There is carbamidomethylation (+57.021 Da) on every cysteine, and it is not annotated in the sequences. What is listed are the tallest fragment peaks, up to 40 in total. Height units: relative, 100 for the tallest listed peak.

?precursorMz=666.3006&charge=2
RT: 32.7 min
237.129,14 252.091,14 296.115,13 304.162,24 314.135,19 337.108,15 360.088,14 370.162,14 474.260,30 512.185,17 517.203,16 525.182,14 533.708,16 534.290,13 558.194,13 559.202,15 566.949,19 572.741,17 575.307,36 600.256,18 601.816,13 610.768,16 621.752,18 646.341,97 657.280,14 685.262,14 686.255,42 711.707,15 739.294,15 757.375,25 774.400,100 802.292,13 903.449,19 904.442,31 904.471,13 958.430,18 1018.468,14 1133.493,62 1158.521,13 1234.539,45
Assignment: PTDDEQATGLER
Confidence in the match: 0.99
Molecular formula: C53H86N16O24 | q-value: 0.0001 | Residues the ladder does not order: G9-L10, E11-R12
Annotation:
y7 774.400
y6 646.341
y10 1133.493
y11 1234.539
b6 686.255
y5 575.307
y4 474.260
y7-NH3 757.375
y2 304.162
y8 903.449
b3 314.135
y9 1018.468
b5 558.194

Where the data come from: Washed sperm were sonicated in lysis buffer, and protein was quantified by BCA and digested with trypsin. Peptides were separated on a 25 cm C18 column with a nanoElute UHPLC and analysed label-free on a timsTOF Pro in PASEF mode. Conditions of this sample: organism: Macaca fascicularis; material: sperm. The proteins underwent trypsin digestion. Recorded on timsTOF Pro.